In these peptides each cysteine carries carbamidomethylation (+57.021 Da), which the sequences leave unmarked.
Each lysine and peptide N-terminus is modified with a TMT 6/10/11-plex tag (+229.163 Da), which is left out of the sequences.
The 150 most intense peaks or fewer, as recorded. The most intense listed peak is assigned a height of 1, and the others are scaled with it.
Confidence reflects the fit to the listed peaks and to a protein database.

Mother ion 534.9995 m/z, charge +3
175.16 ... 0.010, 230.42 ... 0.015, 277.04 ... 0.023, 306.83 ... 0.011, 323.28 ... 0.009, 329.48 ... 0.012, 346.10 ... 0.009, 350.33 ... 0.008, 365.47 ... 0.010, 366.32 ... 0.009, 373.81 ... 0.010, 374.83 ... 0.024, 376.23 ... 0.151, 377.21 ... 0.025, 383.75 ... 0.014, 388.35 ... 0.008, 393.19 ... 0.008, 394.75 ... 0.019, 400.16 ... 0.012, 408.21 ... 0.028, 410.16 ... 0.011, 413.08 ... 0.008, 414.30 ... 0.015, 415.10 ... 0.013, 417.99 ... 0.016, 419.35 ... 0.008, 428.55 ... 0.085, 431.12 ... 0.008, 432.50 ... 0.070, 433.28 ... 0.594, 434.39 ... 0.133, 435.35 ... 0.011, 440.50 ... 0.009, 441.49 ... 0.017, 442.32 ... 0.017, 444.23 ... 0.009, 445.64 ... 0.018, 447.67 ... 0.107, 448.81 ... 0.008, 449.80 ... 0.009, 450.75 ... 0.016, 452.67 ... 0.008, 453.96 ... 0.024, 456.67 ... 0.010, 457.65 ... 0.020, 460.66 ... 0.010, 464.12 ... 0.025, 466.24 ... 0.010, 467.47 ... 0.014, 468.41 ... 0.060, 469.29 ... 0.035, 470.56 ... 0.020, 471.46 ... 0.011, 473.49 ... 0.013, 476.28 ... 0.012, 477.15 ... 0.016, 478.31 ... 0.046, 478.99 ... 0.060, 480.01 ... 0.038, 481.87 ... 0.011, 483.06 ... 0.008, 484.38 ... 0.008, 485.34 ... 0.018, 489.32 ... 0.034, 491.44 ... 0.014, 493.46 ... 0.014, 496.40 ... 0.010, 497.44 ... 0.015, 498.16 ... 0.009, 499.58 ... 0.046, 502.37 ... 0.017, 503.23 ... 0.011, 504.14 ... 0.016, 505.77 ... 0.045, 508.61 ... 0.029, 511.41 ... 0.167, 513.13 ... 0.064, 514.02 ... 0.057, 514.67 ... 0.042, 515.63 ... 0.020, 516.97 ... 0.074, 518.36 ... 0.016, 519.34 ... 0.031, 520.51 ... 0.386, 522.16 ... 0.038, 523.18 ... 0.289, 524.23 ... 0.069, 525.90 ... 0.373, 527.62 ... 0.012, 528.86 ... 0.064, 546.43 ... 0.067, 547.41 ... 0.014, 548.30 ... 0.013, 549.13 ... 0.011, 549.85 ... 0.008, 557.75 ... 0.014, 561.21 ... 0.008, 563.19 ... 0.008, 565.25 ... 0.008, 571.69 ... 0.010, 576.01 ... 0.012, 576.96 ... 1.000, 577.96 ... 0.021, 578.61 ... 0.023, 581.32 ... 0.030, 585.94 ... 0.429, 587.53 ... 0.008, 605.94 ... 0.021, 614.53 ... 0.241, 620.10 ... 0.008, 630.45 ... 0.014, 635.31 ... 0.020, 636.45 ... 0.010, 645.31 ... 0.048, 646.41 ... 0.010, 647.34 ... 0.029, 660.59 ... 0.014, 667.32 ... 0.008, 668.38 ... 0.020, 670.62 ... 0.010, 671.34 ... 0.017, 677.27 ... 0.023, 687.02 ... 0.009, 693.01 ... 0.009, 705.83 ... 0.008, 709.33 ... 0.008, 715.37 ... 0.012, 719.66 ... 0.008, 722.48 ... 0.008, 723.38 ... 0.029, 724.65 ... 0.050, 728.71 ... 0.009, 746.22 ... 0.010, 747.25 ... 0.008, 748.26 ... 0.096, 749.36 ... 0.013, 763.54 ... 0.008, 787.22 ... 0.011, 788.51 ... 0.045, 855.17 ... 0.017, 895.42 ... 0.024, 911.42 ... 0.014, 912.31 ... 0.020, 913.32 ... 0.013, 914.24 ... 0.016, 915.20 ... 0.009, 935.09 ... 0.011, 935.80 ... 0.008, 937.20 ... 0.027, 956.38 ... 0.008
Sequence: SSLQPITTLGK
Confidence: very high
Other contenders: none
Error: +0.5 ppm; Matched intensity: 50%; Cleavages seen: 6 of 10; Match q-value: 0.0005; Source protein: Inactive tyrosine-protein kinase 7 (PTK7, Q13308); Species: Homo sapiens
Peak identities: 374.83 (y5++), 376.23 (y1+), 377.21 (y1+ 13C), 428.55 (b6++), 433.28 (y2+), 434.39 (y2+ 13C), 489.32 (a3+), 520.51 (b8-H2O++), 546.43 (y3+), 547.41 (y3+ 13C), 576.96 (b9-H2O++), 585.94 (b9++), 614.53 (b10++), 645.31 (b4+), 646.41 (b4+ 13C), 647.34 (y4+), 748.26 (y5+), 749.36 (y5+ 13C)

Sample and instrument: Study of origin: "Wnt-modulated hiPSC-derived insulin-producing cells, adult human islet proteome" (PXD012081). In terms of species, the sample is from Homo sapiens. Recorded for this sample: run type: fraction series; material: hiPSC-derived pancreatic endocrine cells and adult pancreatic islets (mixed in TMT pool); extract: basic pH reversed-phase peptide fraction. Enzyme used for proteolysis: trypsin. These are CID spectra acquired on Orbitrap Fusion. Fragment m/z values are accurate only to about 0.5.